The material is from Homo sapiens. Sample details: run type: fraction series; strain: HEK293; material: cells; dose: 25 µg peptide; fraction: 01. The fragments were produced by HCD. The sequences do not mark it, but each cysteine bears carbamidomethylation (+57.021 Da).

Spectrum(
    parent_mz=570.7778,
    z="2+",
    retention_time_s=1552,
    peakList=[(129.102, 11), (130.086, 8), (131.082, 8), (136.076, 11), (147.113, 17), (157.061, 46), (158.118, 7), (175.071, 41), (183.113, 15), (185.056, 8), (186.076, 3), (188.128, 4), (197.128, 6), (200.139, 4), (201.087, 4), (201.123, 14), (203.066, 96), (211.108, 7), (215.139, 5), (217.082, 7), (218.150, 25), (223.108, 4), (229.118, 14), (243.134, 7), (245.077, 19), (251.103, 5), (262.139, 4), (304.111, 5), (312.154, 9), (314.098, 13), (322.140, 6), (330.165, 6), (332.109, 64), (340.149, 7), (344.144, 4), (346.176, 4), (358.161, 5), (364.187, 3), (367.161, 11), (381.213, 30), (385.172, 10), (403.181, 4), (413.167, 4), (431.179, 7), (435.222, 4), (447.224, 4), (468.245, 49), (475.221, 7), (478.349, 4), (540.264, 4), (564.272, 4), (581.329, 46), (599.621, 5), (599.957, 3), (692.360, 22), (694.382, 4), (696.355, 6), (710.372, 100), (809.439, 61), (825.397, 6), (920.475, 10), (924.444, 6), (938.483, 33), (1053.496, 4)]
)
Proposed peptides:
#1 SDEVELSYAK (confidence 99%)
Modifications: none
Calculated mass: 1139.5346 Da
Cleavages seen: 8 of 9
Species: Homo sapiens
Observed mass: 1139.541 Da
Ion assignments:
| m/z | ion |
|---|---|
| 147.113 | y1 |
| 218.150 | y2 |
| 381.213 | y3 |
| 468.245 | y4 |
| 581.329 | y5 |
| 710.372 | y6 |
| 809.439 | y7 |
| 938.483 | y8 |
| 203.066 | b2 |
| 332.109 | b3 |
| 431.179 | b4 |
| 129.102 | y1-H2O |
| 130.086 | y1-NH3 |
| 200.139 | y2-H2O |
| 201.123 | y2-NH3 |
| 364.187 | y3-NH3 |
| 692.360 | y6-H2O |
| 920.475 | y8-H2O |
| 185.056 | b2-H2O |
| 314.098 | b3-H2O |
| 413.167 | b4-H2O |
| 175.071 | a2 |
| 304.111 | a3 |
| 403.181 | a4 |
| 211.108 | EV-H2O internal |
| 215.139 | EL-CO internal |
| 217.082 | DE-CO internal |
| 223.108 | SY-CO internal |
| 229.118 | EV internal |
| 243.134 | EL internal |
| 245.077 | DE internal |
| 251.103 | SY internal |
| 312.154 | ELS-H2O internal |
| 322.140 | SYA internal |
| 330.165 | ELS internal |
| 340.149 | EVE-H2O internal |
| 344.144 | DEV internal |
| 358.161 | EVE internal |
| 435.222 | LSYA internal |
| 136.076 | Y immonium |